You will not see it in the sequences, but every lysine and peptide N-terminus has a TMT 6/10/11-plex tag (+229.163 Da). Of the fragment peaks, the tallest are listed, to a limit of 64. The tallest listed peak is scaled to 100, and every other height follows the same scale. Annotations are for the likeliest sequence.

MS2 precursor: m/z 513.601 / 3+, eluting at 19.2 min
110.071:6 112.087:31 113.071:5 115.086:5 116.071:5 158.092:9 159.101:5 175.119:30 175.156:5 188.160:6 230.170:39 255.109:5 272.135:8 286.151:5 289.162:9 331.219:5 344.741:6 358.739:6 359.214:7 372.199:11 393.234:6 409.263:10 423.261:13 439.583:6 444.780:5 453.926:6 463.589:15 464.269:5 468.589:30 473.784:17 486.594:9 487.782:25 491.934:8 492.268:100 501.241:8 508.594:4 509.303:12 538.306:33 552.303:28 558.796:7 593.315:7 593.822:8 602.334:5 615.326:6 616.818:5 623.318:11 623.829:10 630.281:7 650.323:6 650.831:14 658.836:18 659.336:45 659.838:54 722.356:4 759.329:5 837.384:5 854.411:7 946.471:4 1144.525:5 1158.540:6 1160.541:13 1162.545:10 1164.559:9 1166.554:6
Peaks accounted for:
175.119	y1
289.162	y2
359.214	b1
358.739	b2(2+)
423.261	b3(2+)
487.782	b4(2+)
552.303	b5(2+)
158.092	y1-NH3
272.135	y2-NH3
372.199	y3-CH4SO
501.241	y4-CH4SO
630.281	y5-CH4SO
759.329	y6-CH4SO
616.818	b6-H2O(2+)
331.219	a1
492.268	precursor-CH4SO(3+)
112.087	R-NH3 immonium
230.170	intact tag
What it could be: {"EKEEEM(ox)NR": "very high"}
Explained intensity: 42% | Backbone bonds with an ion: 7 of 7 | Protein: WD repeat-containing protein 70 (WDR70, Q9NW82) | Protein positions: 62-69 | Measured neutral mass: 1537.781 Da

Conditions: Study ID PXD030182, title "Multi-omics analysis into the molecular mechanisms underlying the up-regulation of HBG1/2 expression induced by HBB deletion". Sample origin: Homo sapiens. Proteolysis: trypsin. The peptide ions were fragmented by HCD; the mass spectrometer was LTQ Orbitrap.